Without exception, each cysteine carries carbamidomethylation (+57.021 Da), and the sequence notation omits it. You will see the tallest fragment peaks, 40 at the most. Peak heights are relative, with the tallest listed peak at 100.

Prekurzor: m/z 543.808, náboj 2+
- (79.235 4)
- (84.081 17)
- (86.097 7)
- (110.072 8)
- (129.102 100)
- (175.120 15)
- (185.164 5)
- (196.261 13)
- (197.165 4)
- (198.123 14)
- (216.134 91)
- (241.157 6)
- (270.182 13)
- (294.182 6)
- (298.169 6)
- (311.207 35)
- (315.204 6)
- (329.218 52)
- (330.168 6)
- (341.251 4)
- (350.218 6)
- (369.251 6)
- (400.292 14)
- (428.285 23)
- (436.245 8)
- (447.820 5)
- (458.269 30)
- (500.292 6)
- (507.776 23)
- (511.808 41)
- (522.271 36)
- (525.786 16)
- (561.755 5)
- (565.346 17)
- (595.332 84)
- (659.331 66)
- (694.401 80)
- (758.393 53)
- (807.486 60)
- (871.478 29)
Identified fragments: y1 175.120, y4 522.271, y5 659.331, y5(2+) 330.168, y6 758.393, y7 871.478, y7(2+) 436.245, y8(2+) 500.292, b2 216.134, b3 329.218, b4 428.285, b5 565.346, y4-64 458.269, y5-64 595.332, y5-64(2+) 298.169, y6-64 694.401, y7-64 807.486, b2-18 198.123, b3-18 311.207, a4 400.292, prec-64(2+) 511.808, internal IVH 350.218, imm. K-17 84.081, imm. L/I 86.097, imm. H 110.072
Best hit: SKIVHSIM(ox)R (99%)
Modified residues: oxidation on M8
Molecular formula: C46H83N15O13S
Cleavages seen: 6 of 8
From protein: Eukaryotic translation initiation factor 2 subunit alpha (SMACR_00938, A0A8S8ZPQ3)
Protein positions: 105-113
Taxon: Sordaria macrospora
Measured neutral mass: 1085.601 Da
Order taken from the database: S6-M8

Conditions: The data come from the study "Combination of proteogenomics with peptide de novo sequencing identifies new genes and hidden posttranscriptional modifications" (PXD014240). Material from Sordaria macrospora was analysed. Conditions of this sample: strain: R19027 (wild type); genotype: wild type; genome: PRJNA391581; material: mycelium; time: 7 days; medium: BMM liquid medium; method: trypsin digestion, pH 8. Protease: trypsin.